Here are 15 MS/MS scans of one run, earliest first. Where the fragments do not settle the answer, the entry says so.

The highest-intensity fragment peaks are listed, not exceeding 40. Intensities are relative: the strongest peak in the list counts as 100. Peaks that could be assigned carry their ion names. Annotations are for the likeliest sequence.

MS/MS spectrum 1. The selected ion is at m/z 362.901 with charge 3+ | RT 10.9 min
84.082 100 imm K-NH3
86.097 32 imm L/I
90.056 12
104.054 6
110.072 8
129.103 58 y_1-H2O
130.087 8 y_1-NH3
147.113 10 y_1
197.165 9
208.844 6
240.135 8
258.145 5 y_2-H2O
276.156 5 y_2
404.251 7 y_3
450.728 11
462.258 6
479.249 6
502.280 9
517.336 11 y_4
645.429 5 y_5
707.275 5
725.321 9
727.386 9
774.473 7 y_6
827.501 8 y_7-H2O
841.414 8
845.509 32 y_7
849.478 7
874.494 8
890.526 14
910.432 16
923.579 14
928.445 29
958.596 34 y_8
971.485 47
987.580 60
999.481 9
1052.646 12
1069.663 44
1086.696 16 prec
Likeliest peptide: KIAEKIKEK (99%)
Theoretical neutral mass: 1085.6808 Da
Share of listed intensity explained: 48%
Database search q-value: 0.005
From protein: Eukaryotic translation initiation factor 3 subunit J (EIF3J, O75822)
Protein positions: 76-84
Observed mass: 1085.681 Da

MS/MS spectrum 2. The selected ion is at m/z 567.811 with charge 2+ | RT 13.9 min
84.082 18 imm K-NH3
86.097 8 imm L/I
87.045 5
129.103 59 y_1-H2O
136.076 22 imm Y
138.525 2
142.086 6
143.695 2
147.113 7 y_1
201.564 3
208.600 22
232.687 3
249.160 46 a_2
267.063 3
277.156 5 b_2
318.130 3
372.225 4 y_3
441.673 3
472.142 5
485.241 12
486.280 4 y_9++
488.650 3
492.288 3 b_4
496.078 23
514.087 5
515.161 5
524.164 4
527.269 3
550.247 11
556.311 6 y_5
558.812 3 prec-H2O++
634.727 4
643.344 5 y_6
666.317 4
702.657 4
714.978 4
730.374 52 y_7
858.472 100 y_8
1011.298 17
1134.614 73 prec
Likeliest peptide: YIKSSPSPQK (99%)
Theoretical neutral mass: 1133.6081 Da
Share of listed intensity explained: 73%
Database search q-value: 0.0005
From protein: AP-3 complex subunit delta-1 (AP3D1, O14617)
Protein positions: 682-691
Observed mass: 1133.607 Da

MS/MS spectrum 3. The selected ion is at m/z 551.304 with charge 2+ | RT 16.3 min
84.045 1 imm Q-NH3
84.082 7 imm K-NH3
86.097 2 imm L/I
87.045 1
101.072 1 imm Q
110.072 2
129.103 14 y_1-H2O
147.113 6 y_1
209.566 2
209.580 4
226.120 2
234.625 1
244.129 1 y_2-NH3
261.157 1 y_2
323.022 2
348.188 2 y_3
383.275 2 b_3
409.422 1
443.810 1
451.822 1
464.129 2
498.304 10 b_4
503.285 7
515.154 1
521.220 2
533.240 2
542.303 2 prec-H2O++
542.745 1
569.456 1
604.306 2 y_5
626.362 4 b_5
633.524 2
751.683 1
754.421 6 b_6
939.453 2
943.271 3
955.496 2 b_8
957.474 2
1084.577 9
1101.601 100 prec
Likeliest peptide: RLIDQQSNK (99%)
Theoretical neutral mass: 1100.5938 Da
Share of listed intensity explained: 75%
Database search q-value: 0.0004
From protein: SWI/SNF-related matrix-associated actin-dependent regulator of chromatin subfamily A member 1 (SMARCA1, P28370)
Protein positions: 639-647
Observed mass: 1100.593 Da

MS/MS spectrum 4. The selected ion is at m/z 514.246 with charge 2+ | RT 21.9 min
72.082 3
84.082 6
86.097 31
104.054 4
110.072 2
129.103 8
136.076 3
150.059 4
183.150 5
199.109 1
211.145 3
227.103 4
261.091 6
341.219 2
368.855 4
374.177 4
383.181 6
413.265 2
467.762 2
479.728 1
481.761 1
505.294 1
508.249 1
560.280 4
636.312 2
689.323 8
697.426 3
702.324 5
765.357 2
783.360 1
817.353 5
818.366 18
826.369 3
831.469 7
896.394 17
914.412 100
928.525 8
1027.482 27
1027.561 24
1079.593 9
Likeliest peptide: unknown
Observed mass: 1026.477 Da

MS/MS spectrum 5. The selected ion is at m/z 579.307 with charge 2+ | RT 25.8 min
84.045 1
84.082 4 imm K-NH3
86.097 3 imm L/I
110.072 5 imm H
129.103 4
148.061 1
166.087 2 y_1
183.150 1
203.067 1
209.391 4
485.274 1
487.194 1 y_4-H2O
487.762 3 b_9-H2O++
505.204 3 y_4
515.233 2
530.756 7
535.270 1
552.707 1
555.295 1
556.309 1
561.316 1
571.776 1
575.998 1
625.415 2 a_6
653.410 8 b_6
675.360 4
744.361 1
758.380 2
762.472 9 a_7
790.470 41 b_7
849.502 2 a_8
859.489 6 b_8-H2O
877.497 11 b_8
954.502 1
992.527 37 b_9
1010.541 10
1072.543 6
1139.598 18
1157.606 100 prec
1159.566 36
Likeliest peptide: SPRKAIHSDF (90%)
Theoretical neutral mass: 1156.5989 Da
Share of listed intensity explained: 68%
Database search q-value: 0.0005
From protein: Katanin-interacting protein (KATNIP, O60303)
Protein positions: 83-92
Observed mass: 1156.599 Da

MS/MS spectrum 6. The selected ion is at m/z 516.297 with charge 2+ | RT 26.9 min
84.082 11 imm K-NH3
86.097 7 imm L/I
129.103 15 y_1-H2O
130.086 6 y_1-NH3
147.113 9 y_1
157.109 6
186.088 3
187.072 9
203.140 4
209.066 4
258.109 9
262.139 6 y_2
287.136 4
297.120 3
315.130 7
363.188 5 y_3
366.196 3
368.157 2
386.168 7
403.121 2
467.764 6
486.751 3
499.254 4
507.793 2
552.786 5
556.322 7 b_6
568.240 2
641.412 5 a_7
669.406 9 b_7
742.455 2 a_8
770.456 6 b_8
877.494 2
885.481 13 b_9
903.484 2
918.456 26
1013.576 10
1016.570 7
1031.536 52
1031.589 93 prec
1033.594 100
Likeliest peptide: RLAGSALTDK (90%)
Theoretical neutral mass: 1030.5771 Da
Share of listed intensity explained: 41%
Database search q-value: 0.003
From protein: Rho guanine nucleotide exchange factor 12 (ARHGEF12, Q9NZN5)
Protein positions: 1530-1539
Observed mass: 1030.579 Da

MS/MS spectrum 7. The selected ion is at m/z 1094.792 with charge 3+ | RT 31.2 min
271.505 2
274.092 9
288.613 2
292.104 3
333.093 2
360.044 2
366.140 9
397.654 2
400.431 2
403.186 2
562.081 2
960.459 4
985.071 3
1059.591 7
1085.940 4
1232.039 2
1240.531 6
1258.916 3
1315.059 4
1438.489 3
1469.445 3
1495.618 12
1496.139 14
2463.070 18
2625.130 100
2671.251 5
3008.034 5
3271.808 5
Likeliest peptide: no confident match
Observed mass: 3281.354 Da

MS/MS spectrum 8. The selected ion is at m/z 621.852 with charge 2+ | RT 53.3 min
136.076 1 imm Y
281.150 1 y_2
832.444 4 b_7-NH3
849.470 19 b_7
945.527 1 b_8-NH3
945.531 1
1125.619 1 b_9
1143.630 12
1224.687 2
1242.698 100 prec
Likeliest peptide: LPRRPNDIYV (90%)
Theoretical neutral mass: 1241.6881 Da
Share of listed intensity explained: 89%
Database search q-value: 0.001
From protein: Ribonuclease P protein subunit p20 (POP7, O75817)
Protein positions: 30-39
Observed mass: 1241.689 Da

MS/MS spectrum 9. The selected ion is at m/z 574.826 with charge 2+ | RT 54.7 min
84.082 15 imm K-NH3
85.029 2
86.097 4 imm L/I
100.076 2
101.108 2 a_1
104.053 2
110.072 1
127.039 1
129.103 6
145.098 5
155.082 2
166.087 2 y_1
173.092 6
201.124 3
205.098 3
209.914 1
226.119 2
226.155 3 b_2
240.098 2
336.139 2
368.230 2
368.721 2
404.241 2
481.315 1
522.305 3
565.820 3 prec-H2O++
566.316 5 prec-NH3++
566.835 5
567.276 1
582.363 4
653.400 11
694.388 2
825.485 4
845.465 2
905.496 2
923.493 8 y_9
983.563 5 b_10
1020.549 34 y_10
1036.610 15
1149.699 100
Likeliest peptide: KPSSTRGGVLF (60%); else KPSSKLRDAF (30%)
The fragments do not clearly separate these candidates.
Observed mass: 1147.637 Da

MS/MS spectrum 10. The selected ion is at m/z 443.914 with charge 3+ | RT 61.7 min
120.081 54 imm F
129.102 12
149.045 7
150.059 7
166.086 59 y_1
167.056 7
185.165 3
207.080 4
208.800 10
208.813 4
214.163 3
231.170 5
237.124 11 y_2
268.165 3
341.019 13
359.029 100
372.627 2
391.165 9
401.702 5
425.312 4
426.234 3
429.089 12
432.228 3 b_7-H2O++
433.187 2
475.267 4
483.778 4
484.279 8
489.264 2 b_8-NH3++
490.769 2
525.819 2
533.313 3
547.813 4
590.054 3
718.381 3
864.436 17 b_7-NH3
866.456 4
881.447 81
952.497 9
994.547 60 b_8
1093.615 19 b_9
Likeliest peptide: KPRQQQDLVAF (90%)
Theoretical neutral mass: 1328.7201 Da
Share of listed intensity explained: 40%
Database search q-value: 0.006
From protein: Gasdermin-E (GSDME, O60443)
Protein positions: 349-359
Observed mass: 1328.720 Da

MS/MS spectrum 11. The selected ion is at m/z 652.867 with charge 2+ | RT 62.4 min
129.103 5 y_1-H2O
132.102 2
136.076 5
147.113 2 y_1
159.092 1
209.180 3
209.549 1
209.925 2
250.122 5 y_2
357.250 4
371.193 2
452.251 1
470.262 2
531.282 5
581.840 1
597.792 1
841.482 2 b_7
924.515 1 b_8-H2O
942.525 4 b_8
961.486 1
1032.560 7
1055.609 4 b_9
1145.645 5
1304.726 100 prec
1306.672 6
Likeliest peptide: RLIEVTETICK (90%)
Theoretical neutral mass: 1303.7170 Da
Share of listed intensity explained: 71%
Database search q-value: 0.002
From protein: Protein canopy homolog 3 (CNPY3, Q9BT09)
Protein positions: 95-105
Observed mass: 1303.719 Da

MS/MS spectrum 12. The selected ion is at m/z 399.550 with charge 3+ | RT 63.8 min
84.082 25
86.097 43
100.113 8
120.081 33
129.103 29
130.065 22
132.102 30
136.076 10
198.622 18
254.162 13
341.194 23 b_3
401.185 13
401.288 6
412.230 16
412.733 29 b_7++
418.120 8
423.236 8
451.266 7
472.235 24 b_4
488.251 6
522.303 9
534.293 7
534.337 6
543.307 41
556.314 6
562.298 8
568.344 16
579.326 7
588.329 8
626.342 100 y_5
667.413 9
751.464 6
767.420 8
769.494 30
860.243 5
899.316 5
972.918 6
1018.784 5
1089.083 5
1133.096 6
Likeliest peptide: SPRMVPRAPW (90%)
Theoretical neutral mass: 1195.6284 Da
Share of listed intensity explained: 27%
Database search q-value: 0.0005
From protein: HLA class I histocompatibility antigen, alpha chain E (HLA-E, P13747)
Protein positions: 63-72
Observed mass: 1195.628 Da

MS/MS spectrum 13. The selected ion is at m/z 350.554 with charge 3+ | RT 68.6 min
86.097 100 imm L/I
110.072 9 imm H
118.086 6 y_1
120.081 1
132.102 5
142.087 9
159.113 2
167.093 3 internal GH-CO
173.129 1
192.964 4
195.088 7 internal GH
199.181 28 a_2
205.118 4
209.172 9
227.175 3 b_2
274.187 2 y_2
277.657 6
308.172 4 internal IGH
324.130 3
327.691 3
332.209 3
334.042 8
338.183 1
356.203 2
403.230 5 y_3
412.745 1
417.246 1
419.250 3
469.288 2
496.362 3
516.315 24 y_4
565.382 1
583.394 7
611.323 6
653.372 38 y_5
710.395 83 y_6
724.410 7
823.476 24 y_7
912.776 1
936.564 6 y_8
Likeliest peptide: LLIGHLERV (99%)
Theoretical neutral mass: 1048.6393 Da
Share of listed intensity explained: 78%
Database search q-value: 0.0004
From protein: Nuclear pore complex protein Nup205 (NUP205, Q92621)
Protein positions: 248-256
Observed mass: 1048.640 Da

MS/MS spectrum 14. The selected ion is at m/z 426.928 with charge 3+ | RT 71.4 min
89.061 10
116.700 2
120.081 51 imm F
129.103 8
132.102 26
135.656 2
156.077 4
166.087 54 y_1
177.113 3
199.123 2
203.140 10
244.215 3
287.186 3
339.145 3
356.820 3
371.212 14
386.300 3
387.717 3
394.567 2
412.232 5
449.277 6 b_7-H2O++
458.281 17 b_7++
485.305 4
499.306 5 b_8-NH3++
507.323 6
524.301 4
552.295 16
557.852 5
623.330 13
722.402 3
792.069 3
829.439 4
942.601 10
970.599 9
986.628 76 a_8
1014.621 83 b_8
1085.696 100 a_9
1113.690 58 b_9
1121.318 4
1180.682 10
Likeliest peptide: KPRRYLTVVF (90%)
Theoretical neutral mass: 1277.7608 Da
Share of listed intensity explained: 70%
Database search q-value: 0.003
From protein: Equilibrative nucleoside transporter 1 (SLC29A1, Q99808)
Protein positions: 381-390
Observed mass: 1277.762 Da

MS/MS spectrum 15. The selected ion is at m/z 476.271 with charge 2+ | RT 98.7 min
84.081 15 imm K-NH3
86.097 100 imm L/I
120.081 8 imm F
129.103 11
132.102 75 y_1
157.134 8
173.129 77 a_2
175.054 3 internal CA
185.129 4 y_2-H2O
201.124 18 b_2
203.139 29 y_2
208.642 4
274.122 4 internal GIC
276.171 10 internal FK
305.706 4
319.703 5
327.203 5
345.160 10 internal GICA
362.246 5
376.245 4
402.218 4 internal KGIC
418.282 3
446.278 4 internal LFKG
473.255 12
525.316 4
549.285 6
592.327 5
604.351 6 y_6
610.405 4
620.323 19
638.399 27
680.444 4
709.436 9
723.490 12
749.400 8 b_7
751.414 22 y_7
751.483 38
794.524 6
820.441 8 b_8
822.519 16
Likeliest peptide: SLFKGICAL (99%)
Theoretical neutral mass: 950.5259 Da
Share of listed intensity explained: 66%
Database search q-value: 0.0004
From protein: Plexin-B2 (PLXNB2, O15031)
Protein positions: 114-122
Observed mass: 950.527 Da

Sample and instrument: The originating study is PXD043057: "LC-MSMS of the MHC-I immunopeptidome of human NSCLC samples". Taxon: Homo sapiens. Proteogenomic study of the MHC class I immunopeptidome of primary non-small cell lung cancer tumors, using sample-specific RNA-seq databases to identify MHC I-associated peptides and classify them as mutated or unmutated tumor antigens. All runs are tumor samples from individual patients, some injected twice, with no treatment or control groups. Conditions of this sample: material: lung tumor tissue; clinical group: non-small cell lung carcinoma; extract: MHC class I immunoprecipitation (W6/32), eluted peptides. Which protease was used? None; the peptides were measured undigested. Mass spectrometer used: orbitrap.